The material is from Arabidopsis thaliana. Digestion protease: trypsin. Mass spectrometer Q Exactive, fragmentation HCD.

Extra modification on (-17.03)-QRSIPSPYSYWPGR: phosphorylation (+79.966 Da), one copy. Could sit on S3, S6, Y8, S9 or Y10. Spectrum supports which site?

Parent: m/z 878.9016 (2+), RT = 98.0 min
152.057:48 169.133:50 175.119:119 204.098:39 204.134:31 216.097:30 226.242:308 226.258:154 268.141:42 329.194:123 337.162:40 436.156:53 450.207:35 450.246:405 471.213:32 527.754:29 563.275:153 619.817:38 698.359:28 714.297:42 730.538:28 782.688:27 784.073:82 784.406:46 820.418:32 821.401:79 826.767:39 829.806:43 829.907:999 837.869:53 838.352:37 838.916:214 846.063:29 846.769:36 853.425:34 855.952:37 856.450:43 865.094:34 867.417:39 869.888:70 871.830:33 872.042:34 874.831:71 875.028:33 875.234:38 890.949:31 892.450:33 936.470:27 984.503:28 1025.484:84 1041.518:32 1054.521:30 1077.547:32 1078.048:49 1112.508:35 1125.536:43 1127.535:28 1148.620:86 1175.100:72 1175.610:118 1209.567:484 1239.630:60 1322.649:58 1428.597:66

Checked against y9 at 1112.508, y10 at 1209.567 and y11 at 1322.649: S3 fits, no fit for S6. Fits S3, not Y8: y8 at 1025.484, y10 at 1209.567 and y11 at 1322.649. S3, not S9, is consistent with y8 at 1025.484, y10 at 1209.567 and y11 at 1322.649. The modification resides on S3; written in full, (-17.03)-QRS(+79.97)IPSPYSYWPGR.

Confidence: 0.90
Peak labels: p-H3PO4^2+ = 829.907, y10 = 1209.567, b4-H3PO4 = 450.246, y3 = 329.194, y1 = 175.119, y8 = 1025.484, p-H2O^2+ = 869.888, b11 = 1428.597, y11 = 1322.649, b6-H2O = 714.297, b2 = 268.141, b3-H3PO4 = 337.162, y9 = 1112.508